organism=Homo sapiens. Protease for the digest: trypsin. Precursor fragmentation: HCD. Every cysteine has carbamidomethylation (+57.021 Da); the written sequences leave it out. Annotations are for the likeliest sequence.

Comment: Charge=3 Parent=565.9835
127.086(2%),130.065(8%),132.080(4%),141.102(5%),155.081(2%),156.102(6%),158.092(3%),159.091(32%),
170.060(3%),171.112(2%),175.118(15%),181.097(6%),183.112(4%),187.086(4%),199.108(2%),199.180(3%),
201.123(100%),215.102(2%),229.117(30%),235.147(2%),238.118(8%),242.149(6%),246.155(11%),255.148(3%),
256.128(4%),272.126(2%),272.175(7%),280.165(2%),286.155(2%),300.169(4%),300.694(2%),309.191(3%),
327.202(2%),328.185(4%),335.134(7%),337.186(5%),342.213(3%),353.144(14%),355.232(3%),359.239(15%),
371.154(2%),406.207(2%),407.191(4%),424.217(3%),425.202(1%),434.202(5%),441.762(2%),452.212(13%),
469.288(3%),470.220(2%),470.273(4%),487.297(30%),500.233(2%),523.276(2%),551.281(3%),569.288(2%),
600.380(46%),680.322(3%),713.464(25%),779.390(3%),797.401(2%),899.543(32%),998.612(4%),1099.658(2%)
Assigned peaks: 175.118 [y1+ +R], 246.155 [y2+ +A], 359.239 [y3+ +L], 487.297 [y4+ +Q], 600.380 [y5+ +L], 300.694 [y5++], 713.464 [y6+ +L], 899.543 [y7+ +W], 998.612 [y8+ +V], 1099.658 [y9+ +T], 229.117 [b2+ +DI], 328.185 [b3+ +V], 500.233 [b5+ +DG], 797.401 [b8+ +PTV], 158.092 [y1-NH3+], 342.213 [y3-NH3+], 469.288 [y4-H2O+], 470.273 [y4-NH3+], 441.762 [y7-NH3++], 425.202 [b4-H2O+], 680.322 [b7-H2O+], 779.390 [b8-H2O+], 201.123 [a2+], 127.086 [internal GP-CO], 155.081 [internal GP], 171.112 [internal PT-CO], 181.097 [internal PT-H2O], 199.108 [internal PT], 215.102 [internal VD], 238.118 [internal GPT-H2O], 242.149 [internal LQ], 256.128 [internal GPT], 272.175 [internal WL-CO], 286.155 [internal VW], 300.169 [internal WL], 355.232 [internal LLQ], 371.154 [internal DGPT], 159.091 [imm(W)]
Potential peptides:
* DIVDGPTVWLLQLAR (confidence 99%)
Intensity explained: 79%
Bonds covered: 12 of 14
Protein match: F-box only protein 17 (FBXO17, Q96EF6)
Protein positions: 51-65
Measured neutral mass: 1694.929 Da
Order not shown by the fragments: D1-I2, D4-G5